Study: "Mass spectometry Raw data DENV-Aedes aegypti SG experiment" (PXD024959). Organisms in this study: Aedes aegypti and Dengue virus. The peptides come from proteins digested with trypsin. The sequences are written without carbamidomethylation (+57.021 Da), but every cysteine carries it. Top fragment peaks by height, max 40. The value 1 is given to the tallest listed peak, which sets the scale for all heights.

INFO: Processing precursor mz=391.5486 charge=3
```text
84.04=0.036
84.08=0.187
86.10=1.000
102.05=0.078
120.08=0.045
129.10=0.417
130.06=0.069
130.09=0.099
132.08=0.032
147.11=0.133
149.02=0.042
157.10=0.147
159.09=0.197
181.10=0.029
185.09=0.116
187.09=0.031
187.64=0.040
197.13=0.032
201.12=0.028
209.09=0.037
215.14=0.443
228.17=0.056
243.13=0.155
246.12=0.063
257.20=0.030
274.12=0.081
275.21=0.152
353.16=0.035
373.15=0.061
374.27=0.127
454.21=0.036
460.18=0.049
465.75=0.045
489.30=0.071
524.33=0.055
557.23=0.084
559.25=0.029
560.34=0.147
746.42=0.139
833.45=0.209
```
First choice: IEPSWADVKK
Est. probability: 0.50
Also possible: LEPSWADVKK (prob. 0.50)
Fragment ions (first sequence):
imm. E-H2O 84.04
imm. K-NH3 84.08
imm. L/I 86.10
imm. E 102.05
y1-H2O 129.10
y1-NH3 130.09
y1 147.11
int PS-CO 157.10
imm. W 159.09
int PS 185.09
y3²⁺ 187.64
a2 215.14
int VK 228.17
b2 243.13
int SW-CO 246.12
y2-H2O 257.20
int SW 274.12
y2 275.21
int WAD 373.15
y3 374.27
int SWAD 460.18
y8²⁺ 465.75
y4 489.30
int PSWAD 557.23
y5 560.34
y6 746.42
y7 833.45